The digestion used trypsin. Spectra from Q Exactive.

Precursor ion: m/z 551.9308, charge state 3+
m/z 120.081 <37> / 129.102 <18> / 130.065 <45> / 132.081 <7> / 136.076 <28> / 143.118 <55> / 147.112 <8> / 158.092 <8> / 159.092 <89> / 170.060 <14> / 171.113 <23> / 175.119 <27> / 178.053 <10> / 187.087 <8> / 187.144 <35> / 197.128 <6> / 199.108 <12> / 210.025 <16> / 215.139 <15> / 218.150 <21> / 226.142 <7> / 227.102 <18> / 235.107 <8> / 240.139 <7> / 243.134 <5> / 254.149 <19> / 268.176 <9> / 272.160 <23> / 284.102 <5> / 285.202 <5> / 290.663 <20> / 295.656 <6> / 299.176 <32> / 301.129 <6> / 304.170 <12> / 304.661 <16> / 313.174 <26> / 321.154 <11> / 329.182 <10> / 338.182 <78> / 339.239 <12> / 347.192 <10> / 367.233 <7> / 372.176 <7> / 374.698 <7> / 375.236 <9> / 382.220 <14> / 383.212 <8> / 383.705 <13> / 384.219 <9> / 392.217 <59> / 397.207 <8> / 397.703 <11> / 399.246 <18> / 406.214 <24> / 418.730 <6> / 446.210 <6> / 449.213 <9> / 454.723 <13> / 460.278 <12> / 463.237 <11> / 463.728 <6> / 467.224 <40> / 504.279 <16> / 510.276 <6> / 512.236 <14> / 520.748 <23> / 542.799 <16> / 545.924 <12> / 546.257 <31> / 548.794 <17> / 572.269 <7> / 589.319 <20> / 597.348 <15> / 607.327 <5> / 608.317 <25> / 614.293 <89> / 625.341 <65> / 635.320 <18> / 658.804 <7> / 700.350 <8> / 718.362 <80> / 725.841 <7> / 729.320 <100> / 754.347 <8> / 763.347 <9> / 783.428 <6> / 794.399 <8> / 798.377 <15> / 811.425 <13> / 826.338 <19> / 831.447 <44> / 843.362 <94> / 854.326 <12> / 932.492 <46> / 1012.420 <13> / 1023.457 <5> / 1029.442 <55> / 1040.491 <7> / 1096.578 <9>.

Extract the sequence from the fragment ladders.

Neutral mass 1652.771 Da (precursor m/z 551.9308, 3+).

In the y series, reading runs from the C-terminus and begins at water plus a proton (19.018):
y1 175.119: +156.101 = R
y2 338.182: +163.063 = Y
y3 467.224: +129.042 = E
y4 614.293: +147.069 = F
y5 729.320: +115.027 = D
y6 843.362: +114.042 = N
y7 1029.442: +186.080 = W
From the last y ion up to MH+: 624.34 = residues not identified by this step

b series from the N-terminal end, starting value H+ (1.007):
b2 285.202: +284.195 = maybe K + R; order not shown
b3 399.246: +114.044 = N
b5 625.341: +226.095 = maybe E + P; order not shown
b6 811.425: +186.084 = W
b8 1040.491: +229.066 = maybe D + N; order not shown

That gives [284.195 Da]N[226.095 Da]WNDFEYR; these steps do not settle the rest.

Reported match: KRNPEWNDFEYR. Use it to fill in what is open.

284.195 Da is KR, whose residues add up to 284.196.
226.095 Da is PE, whose residues add up to 226.095.
Peptide mass: 1652.770 Da (calculated).

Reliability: near certain
Ions assigned:
| m/z | ion |
|---|---|
| 120.081 | imm. F |
| 136.076 | imm. Y |
| 158.092 | y1-NH3+ |
| 159.092 | imm. W |
| 175.119 | y1+ |
| 199.108 | internal PE-CO |
| 227.102 | internal PE |
| 240.139 | b4-NH3++ |
| 268.176 | b2-NH3+ |
| 285.202 | b2+ |
| 301.129 | internal WN |
| 304.170 | b5-H2O++ |
| 304.661 | b5-NH3++ |
| 313.174 | b5++ |
| 321.154 | y2-NH3+ |
| 338.182 | y2+ |
| 382.220 | b3-NH3+ |
| 397.207 | b6-H2O++ |
| 397.703 | b6-NH3++ |
| 399.246 | b3+ |
| 406.214 | b6++ |
| 449.213 | y3-H2O+ |
| 454.723 | b7-NH3++ |
| 463.237 | b7++ |
| 467.224 | y3+ |
| 512.236 | b8-NH3++ |
| 520.748 | b8++ |
| 545.924 | p-H2O+++ |
| 546.257 | p-NH3+++ |
| 597.348 | a5+ |
| 607.327 | b5-H2O+ |
| 608.317 | b5-NH3+ |
| 614.293 | y4+ |
| 625.341 | b5+ |
| 658.804 | b10++ |
| 729.320 | y5+ |
| 763.347 | y11++ |
| 783.428 | a6+ |
| 794.399 | b6-NH3+ |
| 811.425 | b6+ |
| 826.338 | y6-NH3+ |
| 843.362 | y6+ |
| 1012.420 | y7-NH3+ |
| 1023.457 | b8-NH3+ |
| 1029.442 | y7+ |
| 1040.491 | b8+ |